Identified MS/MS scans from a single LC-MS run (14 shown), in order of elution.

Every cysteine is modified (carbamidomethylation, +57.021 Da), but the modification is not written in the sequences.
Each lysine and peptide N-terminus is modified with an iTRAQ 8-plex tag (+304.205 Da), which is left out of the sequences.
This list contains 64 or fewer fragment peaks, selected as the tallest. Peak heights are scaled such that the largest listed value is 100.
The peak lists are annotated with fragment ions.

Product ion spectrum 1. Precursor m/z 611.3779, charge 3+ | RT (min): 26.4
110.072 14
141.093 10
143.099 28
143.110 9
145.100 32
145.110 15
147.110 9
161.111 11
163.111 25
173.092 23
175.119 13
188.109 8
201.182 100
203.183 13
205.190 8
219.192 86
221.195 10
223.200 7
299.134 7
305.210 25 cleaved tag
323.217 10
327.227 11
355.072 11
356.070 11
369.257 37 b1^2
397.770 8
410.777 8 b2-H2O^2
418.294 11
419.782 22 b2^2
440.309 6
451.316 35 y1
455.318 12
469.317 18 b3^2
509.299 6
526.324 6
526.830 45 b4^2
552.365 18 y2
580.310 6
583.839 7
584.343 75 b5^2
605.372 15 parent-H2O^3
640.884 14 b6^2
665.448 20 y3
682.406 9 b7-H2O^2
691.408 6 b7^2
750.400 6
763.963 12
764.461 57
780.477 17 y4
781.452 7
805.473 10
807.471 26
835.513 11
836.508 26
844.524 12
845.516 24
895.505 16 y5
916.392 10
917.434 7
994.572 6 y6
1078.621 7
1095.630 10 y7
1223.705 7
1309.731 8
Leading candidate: KTVDDLTK [99%]
Mods: only the fixed ones
Calculated mass: 1831.1183 Da
Bond coverage: 7 of 7
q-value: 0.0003
Measured neutral mass: 1831.112 Da

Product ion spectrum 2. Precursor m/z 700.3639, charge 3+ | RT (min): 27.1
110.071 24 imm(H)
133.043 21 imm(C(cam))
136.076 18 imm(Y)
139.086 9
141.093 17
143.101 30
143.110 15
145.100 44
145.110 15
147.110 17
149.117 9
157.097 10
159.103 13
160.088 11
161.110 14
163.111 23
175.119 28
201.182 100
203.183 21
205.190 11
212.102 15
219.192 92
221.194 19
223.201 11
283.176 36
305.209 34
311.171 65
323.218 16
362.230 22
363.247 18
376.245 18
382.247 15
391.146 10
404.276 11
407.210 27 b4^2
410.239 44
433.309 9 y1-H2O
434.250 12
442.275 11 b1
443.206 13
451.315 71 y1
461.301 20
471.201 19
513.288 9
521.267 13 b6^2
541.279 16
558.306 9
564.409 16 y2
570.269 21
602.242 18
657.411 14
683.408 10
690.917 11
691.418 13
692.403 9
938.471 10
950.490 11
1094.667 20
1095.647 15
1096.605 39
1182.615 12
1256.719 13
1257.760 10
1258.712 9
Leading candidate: HEQNIDCGGGYLK [90%]
Mods: only the fixed ones
Calculated mass: 2098.0727 Da
Bond coverage: 5 of 12
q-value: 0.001
Measured neutral mass: 2098.070 Da

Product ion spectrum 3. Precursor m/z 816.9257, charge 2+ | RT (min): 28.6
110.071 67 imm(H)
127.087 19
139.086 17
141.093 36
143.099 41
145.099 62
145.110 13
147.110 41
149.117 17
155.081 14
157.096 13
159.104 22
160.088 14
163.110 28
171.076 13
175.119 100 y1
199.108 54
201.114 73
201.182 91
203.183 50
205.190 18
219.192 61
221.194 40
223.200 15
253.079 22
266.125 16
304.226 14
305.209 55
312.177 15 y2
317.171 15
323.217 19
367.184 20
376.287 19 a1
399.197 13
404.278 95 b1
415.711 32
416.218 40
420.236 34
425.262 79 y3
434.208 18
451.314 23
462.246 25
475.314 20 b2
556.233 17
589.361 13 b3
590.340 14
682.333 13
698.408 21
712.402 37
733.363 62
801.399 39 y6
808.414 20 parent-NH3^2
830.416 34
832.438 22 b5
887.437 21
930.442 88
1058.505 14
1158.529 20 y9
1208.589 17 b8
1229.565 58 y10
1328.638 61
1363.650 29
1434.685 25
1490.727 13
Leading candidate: VANQDNFDLHR [99%]
Mods: only the fixed ones
Calculated mass: 1631.8323 Da
Bond coverage: 7 of 10
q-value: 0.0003
Measured neutral mass: 1631.837 Da

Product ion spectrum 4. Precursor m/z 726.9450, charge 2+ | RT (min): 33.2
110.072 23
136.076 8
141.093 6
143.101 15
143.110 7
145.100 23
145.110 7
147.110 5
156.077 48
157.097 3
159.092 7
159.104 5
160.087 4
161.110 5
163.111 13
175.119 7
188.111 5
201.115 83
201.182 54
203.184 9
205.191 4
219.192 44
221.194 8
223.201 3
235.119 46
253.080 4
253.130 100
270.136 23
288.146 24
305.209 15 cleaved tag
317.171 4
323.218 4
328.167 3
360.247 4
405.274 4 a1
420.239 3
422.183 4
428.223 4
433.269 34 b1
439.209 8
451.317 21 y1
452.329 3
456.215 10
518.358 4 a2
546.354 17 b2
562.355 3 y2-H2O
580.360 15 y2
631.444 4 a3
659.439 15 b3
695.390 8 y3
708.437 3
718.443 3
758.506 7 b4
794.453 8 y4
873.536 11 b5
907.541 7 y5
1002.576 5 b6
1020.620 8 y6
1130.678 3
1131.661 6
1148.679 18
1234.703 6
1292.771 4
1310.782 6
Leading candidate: QLLVDEK [99%]
Mods: only the fixed ones
Calculated mass: 1451.8809 Da
Bond coverage: 6 of 6
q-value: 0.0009
Measured neutral mass: 1451.875 Da

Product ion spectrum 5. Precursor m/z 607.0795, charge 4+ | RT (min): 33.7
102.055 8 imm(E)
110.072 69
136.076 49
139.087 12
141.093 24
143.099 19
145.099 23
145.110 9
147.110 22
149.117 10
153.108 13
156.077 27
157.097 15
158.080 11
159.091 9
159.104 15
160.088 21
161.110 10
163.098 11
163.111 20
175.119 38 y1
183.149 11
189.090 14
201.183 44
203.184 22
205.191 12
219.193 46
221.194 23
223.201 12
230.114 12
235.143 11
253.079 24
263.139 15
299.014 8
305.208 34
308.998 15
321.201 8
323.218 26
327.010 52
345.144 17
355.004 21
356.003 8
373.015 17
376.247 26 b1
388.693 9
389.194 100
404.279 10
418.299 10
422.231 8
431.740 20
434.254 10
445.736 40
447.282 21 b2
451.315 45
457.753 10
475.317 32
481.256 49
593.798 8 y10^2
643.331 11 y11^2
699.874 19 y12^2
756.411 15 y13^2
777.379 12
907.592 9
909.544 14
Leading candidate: AAPGQNAILVSPQDRDAIER [90%]
Mods: only the fixed ones
Calculated mass: 2424.3028 Da
Bond coverage: 7 of 19
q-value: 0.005
Measured neutral mass: 2424.289 Da

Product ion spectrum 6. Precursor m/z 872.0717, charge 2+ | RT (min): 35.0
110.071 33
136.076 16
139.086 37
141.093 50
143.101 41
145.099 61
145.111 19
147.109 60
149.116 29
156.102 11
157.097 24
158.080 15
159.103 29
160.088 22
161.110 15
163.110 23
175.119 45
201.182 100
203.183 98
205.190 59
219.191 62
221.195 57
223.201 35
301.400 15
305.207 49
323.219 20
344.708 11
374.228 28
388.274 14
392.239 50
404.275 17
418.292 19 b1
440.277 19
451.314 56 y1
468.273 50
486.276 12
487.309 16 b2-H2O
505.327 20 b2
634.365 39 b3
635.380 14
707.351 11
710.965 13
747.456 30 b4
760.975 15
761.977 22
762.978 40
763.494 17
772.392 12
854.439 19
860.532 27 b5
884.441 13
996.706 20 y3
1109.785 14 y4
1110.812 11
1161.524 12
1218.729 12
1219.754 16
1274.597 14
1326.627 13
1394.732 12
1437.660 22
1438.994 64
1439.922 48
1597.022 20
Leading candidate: LSELIKK [90%]
Mods: only the fixed ones
Calculated mass: 1742.1434 Da
Bond coverage: 6 of 6
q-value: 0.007
Measured neutral mass: 1742.129 Da

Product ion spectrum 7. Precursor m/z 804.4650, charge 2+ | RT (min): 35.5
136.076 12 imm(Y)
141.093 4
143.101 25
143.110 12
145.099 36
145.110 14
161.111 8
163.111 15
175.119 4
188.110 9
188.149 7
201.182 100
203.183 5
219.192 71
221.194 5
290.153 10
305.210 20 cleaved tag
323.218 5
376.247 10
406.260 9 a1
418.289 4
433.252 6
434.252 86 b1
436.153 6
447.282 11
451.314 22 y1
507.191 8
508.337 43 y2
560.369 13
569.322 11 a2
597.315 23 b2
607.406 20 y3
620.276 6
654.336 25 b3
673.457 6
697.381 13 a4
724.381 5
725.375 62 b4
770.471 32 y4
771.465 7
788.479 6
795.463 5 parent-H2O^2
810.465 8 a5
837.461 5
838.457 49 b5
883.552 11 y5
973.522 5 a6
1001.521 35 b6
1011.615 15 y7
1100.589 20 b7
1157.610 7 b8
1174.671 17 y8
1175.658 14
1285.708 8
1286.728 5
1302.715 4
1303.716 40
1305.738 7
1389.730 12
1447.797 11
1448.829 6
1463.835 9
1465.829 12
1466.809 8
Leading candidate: EYGAIYVGK [99%]
Mods: only the fixed ones
Calculated mass: 1606.9180 Da
Bond coverage: 8 of 8
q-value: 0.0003
Measured neutral mass: 1606.915 Da

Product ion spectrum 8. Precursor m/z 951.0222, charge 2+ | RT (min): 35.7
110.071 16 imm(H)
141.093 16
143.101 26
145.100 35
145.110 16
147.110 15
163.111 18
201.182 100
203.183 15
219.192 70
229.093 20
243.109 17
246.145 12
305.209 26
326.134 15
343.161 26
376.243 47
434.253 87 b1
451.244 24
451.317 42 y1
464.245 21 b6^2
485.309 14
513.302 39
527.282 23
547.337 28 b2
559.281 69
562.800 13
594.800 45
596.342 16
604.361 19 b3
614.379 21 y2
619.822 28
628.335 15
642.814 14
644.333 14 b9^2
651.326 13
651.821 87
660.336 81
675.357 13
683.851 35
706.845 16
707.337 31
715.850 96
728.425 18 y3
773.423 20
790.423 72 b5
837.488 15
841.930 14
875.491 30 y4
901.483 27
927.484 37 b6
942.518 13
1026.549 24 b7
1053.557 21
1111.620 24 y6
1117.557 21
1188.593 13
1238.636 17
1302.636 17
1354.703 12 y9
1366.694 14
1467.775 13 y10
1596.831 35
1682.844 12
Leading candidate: ELGADHVFNYK [99%]
Mods: only the fixed ones
Calculated mass: 1900.0304 Da
Bond coverage: 9 of 10
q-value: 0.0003
Measured neutral mass: 1900.030 Da

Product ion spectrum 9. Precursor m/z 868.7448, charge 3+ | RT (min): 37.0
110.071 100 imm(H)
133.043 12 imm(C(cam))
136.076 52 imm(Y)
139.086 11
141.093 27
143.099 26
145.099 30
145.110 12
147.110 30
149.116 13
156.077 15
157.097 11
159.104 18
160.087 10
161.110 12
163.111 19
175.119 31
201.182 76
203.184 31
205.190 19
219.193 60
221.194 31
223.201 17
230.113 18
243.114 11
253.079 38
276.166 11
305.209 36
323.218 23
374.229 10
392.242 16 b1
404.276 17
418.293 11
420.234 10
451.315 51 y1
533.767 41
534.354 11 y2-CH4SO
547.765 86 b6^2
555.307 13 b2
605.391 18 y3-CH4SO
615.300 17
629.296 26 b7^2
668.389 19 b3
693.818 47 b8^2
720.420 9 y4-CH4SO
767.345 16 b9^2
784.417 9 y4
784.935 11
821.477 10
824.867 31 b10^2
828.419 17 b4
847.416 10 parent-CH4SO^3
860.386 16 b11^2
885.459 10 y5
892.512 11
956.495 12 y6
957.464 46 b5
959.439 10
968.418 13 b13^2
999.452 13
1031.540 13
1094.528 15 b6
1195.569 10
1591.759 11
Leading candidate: SYLCEHYEFDATDAM[+15.9949]K [99%]
Mods: oxidation on M15
Calculated mass: 2603.2133 Da
Bond coverage: 14 of 15
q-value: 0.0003
Measured neutral mass: 2603.213 Da

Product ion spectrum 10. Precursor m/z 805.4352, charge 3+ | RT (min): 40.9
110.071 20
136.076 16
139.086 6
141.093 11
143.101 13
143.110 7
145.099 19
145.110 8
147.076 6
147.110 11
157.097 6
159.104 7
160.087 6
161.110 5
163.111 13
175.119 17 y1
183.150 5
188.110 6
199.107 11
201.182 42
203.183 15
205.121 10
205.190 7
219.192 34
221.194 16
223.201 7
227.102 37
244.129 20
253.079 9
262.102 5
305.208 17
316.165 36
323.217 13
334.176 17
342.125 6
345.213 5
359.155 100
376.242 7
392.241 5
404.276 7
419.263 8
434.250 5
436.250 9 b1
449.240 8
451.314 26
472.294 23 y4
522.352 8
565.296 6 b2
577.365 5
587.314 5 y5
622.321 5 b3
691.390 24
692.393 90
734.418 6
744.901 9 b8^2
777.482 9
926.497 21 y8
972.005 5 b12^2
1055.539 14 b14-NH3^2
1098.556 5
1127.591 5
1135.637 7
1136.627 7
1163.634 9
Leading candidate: MEGTFEGKPLEDSPLR [90%]
Mods: only the fixed ones
Calculated mass: 2413.2773 Da
Bond coverage: 7 of 15
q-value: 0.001
Measured neutral mass: 2413.284 Da

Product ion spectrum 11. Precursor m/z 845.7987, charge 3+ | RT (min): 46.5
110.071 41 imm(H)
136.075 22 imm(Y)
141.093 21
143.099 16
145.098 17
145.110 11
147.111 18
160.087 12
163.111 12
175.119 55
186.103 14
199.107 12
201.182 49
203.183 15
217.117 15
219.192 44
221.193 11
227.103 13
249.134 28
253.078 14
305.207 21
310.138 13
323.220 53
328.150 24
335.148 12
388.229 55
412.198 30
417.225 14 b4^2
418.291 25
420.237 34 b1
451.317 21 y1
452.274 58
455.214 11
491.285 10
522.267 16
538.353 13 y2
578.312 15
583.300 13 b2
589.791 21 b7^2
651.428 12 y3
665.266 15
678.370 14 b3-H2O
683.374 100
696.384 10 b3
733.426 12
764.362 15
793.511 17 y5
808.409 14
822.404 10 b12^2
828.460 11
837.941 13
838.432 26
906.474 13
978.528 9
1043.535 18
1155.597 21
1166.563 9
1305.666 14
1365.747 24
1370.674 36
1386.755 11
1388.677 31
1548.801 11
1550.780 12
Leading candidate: DYIHVMDLASGHVAALSK [99%]
Mods: only the fixed ones
Calculated mass: 2534.3777 Da
Bond coverage: 10 of 17
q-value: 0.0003
Measured neutral mass: 2534.374 Da

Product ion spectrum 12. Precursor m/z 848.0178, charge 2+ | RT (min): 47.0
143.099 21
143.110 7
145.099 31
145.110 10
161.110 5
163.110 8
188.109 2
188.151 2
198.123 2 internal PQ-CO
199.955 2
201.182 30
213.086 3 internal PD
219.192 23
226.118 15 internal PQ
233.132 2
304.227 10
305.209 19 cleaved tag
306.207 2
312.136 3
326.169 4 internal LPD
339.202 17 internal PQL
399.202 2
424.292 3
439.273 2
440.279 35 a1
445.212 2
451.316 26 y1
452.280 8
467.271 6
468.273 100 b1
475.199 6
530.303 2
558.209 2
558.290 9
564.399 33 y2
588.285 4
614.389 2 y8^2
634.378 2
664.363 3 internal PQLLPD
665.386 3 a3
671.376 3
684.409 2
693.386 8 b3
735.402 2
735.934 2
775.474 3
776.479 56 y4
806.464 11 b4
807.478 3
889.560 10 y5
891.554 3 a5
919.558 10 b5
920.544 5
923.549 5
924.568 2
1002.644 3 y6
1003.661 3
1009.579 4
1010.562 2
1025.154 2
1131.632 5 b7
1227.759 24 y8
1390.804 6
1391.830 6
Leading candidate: YPQLLPDIK [95%]
Mods: only the fixed ones
Calculated mass: 1694.0228 Da
Bond coverage: 6 of 8
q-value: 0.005
Measured neutral mass: 1694.021 Da

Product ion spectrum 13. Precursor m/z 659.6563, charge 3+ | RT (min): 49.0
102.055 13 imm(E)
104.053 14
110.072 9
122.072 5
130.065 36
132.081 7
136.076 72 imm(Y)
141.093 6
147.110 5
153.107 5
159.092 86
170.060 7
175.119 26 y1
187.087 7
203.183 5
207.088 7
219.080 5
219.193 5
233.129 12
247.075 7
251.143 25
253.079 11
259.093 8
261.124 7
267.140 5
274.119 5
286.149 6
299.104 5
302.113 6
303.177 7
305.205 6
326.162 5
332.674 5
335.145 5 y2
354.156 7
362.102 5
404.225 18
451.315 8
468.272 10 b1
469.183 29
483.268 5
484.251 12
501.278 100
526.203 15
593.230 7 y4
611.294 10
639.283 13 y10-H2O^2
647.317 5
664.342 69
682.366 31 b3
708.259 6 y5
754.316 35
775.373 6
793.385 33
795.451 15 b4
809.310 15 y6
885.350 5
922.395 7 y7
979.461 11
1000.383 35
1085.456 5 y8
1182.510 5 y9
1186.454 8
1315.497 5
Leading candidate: YVDLPYLTDEECR [99%]
Mods: only the fixed ones
Calculated mass: 1975.9504 Da
Bond coverage: 10 of 12
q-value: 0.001
Measured neutral mass: 1975.947 Da

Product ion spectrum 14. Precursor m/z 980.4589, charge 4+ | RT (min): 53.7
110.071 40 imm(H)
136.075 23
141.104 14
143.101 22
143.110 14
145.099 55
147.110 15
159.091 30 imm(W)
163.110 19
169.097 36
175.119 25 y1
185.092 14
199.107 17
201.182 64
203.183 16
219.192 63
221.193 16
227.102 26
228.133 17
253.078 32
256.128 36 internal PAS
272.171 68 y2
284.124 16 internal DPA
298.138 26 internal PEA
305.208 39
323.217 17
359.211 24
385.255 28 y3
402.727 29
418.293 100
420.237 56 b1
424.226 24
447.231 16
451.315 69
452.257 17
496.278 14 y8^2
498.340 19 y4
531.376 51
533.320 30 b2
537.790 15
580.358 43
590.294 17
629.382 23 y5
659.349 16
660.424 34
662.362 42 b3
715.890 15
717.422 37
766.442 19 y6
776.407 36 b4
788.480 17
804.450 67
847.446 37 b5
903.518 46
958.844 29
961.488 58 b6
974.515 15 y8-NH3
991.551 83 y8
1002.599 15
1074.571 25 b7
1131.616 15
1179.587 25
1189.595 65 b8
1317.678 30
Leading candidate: DLENANIDPASPEATGFNFCGCGWPQHMLLPR [90%]
Mods: only the fixed ones
Calculated mass: 3917.8231 Da
Bond coverage: 15 of 31
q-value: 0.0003
Measured neutral mass: 3917.806 Da
Likely also present: LLEQM[+15.9949]DELTDLGEEVVSHEK (3+, m/z 980.18): 451.315: y1, 531.376: b2, 580.358: y2, 660.424: b3, 717.422: y3, 788.480: b4, 804.450: y4, 903.518: y5, 1179.587: b7

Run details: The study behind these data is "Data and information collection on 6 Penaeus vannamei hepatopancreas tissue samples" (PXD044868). The sample material stems from Penaeus vannamei. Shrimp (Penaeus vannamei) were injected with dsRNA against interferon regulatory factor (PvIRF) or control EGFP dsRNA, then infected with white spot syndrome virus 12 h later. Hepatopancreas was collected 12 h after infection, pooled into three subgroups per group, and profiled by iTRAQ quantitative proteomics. Sample conditions: material: hepatopancreas; treatment: white spot syndrome virus infection; time: 12 h post infection. Protein digestion was performed with trypsin. The experiment used Q Exactive HF as its mass spectrometer.